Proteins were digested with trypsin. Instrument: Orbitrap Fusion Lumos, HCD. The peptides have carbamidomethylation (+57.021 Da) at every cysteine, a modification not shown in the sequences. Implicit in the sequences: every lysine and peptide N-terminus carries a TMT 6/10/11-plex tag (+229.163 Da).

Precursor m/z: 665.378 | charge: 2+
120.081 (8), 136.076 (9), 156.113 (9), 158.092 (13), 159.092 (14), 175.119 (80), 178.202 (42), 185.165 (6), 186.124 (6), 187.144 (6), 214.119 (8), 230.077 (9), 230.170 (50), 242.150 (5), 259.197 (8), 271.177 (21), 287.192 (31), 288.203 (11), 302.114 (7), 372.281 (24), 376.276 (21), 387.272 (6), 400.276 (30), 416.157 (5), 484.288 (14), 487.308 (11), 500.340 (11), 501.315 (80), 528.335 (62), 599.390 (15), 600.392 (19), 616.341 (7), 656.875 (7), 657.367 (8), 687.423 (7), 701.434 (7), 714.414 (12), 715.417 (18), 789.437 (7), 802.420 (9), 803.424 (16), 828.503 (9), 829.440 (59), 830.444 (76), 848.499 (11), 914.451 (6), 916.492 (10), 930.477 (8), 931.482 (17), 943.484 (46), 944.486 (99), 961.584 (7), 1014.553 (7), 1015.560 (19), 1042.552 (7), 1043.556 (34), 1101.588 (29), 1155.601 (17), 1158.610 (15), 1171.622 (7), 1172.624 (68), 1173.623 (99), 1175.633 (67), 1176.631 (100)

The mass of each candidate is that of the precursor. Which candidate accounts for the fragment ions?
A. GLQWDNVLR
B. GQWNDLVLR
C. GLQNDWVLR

A, that is, GLQWDNVLR.

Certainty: confident, 99%
What each peak is:
  175.119 y1+
  288.203 y2+
  387.272 y3+
  501.315 y4+
  616.341 y5+
  802.420 y6+
  930.477 y7+
  1043.556 y8+
  287.192 b1+
  400.276 b2+
  528.335 b3+
  714.414 b4+
  829.440 b5+
  943.484 b6+
  1042.552 b7+
  158.092 y1-NH3+
  271.177 y2-NH3+
  484.288 y4-NH3+
  259.197 a1+
  372.281 a2+
  500.340 a3+
  1014.553 a7+
  416.157 int WDN
  159.092 immonium W
  230.170 tag ion